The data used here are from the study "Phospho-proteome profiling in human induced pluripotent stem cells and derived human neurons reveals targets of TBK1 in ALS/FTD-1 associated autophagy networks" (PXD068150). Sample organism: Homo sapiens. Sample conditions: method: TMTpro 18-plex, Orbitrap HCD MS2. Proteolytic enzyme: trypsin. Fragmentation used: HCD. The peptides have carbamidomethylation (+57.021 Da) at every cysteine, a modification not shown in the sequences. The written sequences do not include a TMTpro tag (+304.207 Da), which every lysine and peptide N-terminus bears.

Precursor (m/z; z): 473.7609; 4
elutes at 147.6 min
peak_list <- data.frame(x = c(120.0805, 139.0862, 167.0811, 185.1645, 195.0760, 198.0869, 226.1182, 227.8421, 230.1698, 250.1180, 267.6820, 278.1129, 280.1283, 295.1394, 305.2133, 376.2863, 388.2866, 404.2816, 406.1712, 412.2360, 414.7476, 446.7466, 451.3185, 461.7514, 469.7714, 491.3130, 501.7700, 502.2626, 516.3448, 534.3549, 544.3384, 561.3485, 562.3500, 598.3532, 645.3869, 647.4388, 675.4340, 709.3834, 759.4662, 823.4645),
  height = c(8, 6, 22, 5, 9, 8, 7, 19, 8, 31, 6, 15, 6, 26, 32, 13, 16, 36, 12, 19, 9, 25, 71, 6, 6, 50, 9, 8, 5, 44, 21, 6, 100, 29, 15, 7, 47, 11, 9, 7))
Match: VSALVQS[Phospho]PQM[Oxidation]K, probability 99%
PTMs: phosphorylation on S7 and oxidation on M10
Elemental formula: C67[13C]14H141N16[15N]4O26PS
Calculated monoisotopic mass: 1891.0135 Da
Mass error: +0.5 ppm
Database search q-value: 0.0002
From protein: Peroxisome proliferator-activated receptor gamma coactivator-related protein 1 (PPRC1, Q5VV67)
Residues the ladder does not order: V5-S7, P8-Q9
Fragment matches:
- b(3)+, 562.3500
- y(1)+, 451.3185
- b(2)+, 491.3130
- b(4)+, 675.4340
- a(3)+, 534.3549
- b(1)+, 404.2816
- whole tag, 305.2133
- y(2)+, 598.3532
- y(5)-H3PO4++, 446.7466
- b(3)-H2O+, 544.3384
- y(4)++, 412.2360
- a(1)+, 376.2863
- y(3)-NH3+, 709.3834
- y(4)-CH4SO+, 759.4662
- internal PQ, 226.1182
- a(4)+, 647.4388
- y(4)+, 823.4645